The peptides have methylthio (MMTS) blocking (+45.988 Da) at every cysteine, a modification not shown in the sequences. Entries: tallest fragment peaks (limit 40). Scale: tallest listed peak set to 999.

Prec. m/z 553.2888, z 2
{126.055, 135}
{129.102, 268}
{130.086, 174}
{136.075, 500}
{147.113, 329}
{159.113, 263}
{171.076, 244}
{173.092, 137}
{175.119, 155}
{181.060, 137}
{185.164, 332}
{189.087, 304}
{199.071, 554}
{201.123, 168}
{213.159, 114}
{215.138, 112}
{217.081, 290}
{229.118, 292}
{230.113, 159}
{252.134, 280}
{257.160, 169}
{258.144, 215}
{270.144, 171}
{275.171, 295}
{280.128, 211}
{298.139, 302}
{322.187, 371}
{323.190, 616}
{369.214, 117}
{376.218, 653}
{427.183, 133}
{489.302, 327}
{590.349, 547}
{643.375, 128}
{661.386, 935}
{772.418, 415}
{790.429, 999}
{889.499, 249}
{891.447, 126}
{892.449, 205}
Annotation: 147.113 y1 +K, 275.171 y2 +Q, 376.218 y3 +T, 489.302 y4 +L, 590.349 y5 +T, 661.386 y6 +A, 790.429 y7 +E, 889.499 y8 +V, 217.081 b2 +ES, 129.102 y1-H2O, 130.086 y1-NH3, 257.160 y2-H2O, 258.144 y2-NH3, 643.375 y6-H2O, 772.418 y7-H2O, 199.071 b2-H2O, 298.139 b3-H2O, 427.183 b4-H2O, 189.087 a2, 173.092 internal AT, 201.123 internal VE-CO, 215.138 internal TL, 229.118 internal VE, 230.113 internal TQ
Call: ESVEATLTQK
Reliability: 99%
Modifications: none
Chemical formula: C46H80N12O19
Mass error: -2.9 ppm
Explained intensity: 67%
Bonds covered: 8 of 9
From protein: BolA-like protein (AXG93_146s1190, A0A176W7S2)
Location: 6-15
Taxon: Marchantia polymorpha

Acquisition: The sample is from Marchantia polymorpha. enzyme=trypsin. Instrument = Orbitrap Exploris 480; fragmentation = HCD.